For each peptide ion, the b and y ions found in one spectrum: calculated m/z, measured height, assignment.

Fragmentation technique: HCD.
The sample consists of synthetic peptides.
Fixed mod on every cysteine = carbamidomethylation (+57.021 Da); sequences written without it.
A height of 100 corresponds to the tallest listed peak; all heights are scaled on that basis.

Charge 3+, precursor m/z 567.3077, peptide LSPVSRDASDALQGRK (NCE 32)
mz[147.113] = 3 <y1>
mz[201.123] = 24 <b2>
mz[244.651] = 1 <y4++>
mz[301.193] = 5 <y5++>
mz[336.711] = 7 <y6++>
mz[360.235] = 7 <y3>
mz[394.225] = 2 <y7++>
mz[437.741] = 1 <y8++>
mz[473.259] = 1 <y9++>
mz[488.294] = 21 <y4>
mz[550.273] = 1 <b11++>
mz[601.378] = 8 <y5>
mz[652.339] = 14 <y12++>
mz[672.415] = 6 <y6>
mz[701.873] = 11 <y13++>
mz[750.400] = 100 <y14++>
mz[787.442] = 1 <y7>
mz[793.916] = 25 <y15++>
mz[874.474] = 1 <y8>
mz[1028.501] = 2 <b10>
mz[1099.538] = 2 <b11>

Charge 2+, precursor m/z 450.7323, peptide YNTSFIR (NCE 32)
mz[175.119] = 33 <y1>
mz[278.114] = 26 <b2>
mz[288.203] = 15 <y2>
mz[379.161] = 2 <b3>
mz[435.271] = 35 <y3>
mz[522.303] = 46 <y4>
mz[623.351] = 100 <y5>
mz[737.394] = 59 <y6>

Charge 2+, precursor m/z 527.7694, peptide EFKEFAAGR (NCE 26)
mz[175.119] = 6 <y1>
mz[232.140] = 8 <y2>
mz[277.118] = 5 <b2>
mz[303.178] = 16 <y3>
mz[374.215] = 28 <y4>
mz[389.714] = 65 <y7++>
mz[405.213] = 6 <b3>
mz[463.248] = 36 <y8++>
mz[521.283] = 87 <y5>
mz[534.256] = 13 <b4>
mz[650.326] = 100 <y6>
mz[681.324] = 3 <b5>
mz[778.421] = 35 <y7>
mz[925.489] = 1 <y8>

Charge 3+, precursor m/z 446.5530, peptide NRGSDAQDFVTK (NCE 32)
mz[147.113] = 17 <y1>
mz[248.160] = 37 <y2>
mz[265.620] = 4 <b5++>
mz[271.151] = 7 <b2>
mz[301.138] = 3 <b6++>
mz[328.173] = 3 <b3>
mz[347.229] = 13 <y3>
mz[415.205] = 10 <b4>
mz[422.681] = 1 <b8++>
mz[494.297] = 14 <y4>
mz[530.232] = 100 <b5>
mz[601.269] = 28 <b6>
mz[609.324] = 32 <y5>
mz[729.327] = 3 <b7>
mz[737.383] = 9 <y6>
mz[808.420] = 2 <y7>
mz[844.354] = 8 <b8>
mz[991.423] = 2 <b9>

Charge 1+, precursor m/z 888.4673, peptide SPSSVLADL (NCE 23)
mz[185.092] = 3 <b2>
mz[247.129] = 2 <y2>
mz[272.124] = 3 <b3>
mz[318.166] = 2 <y3>
mz[359.156] = 9 <b4>
mz[431.250] = 7 <y4>
mz[458.225] = 59 <b5>
mz[530.318] = 7 <y5>
mz[571.309] = 90 <b6>
mz[617.350] = 6 <y6>
mz[642.346] = 100 <b7>
mz[704.383] = 3 <y7>
mz[757.373] = 98 <b8>
mz[801.435] = 3 <y8>

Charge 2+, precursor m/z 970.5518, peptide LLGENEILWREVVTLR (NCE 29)
mz[175.119] = 100 <y1>
mz[587.388] = 40 <y5>
mz[642.893] = 60 <y10++>
mz[764.436] = 100 <y12++>
mz[857.468] = 20 <y14++>
mz[1353.716] = 20 <b11>
mz[1551.853] = 20 <b13>
mz[1765.985] = 40 <b15>

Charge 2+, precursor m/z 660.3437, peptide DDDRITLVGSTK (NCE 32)
mz[147.113] = 34 <y1>
mz[231.061] = 2 <b2>
mz[248.160] = 31 <y2>
mz[335.193] = 10 <y3>
mz[358.664] = 1 <b6++>
mz[392.214] = 36 <y4>
mz[415.206] = 2 <b7++>
mz[464.740] = 1 <b8++>
mz[487.803] = 22 <y9++>
mz[491.282] = 13 <y5>
mz[493.251] = 2 <b9++>
mz[502.189] = 7 <b4>
mz[545.317] = 100 <y10++>
mz[602.830] = 18 <y11++>
mz[604.366] = 6 <y6>
mz[615.273] = 2 <b5>
mz[705.414] = 11 <y7>
mz[716.321] = 12 <b6>
mz[818.498] = 7 <y8>
mz[829.405] = 37 <b7>
mz[928.473] = 32 <b8>
mz[985.495] = 25 <b9>
mz[1072.527] = 19 <b10>
mz[1173.575] = 12 <b11>

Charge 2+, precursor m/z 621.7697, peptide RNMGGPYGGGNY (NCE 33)
mz[182.081] = 33 <y1>
mz[271.151] = 8 <b2>
mz[296.124] = 16 <y2>
mz[307.147] = 12 <b6++>
mz[353.146] = 3 <y3>
mz[388.679] = 8 <b7++>
mz[402.192] = 15 <b3>
mz[410.167] = 2 <y4>
mz[417.190] = 14 <b8++>
mz[445.701] = 7 <b9++>
mz[459.213] = 18 <b4>
mz[467.188] = 5 <y5>
mz[474.211] = 4 <b10++>
mz[516.235] = 78 <b5>
mz[531.233] = 1 <b11++>
mz[613.287] = 12 <b6>
mz[630.252] = 2 <y6>
mz[727.305] = 6 <y7>
mz[776.351] = 100 <b7>
mz[784.326] = 2 <y8>
mz[833.372] = 55 <b8>
mz[890.394] = 38 <b9>
mz[947.415] = 52 <b10>
mz[1061.458] = 31 <b11>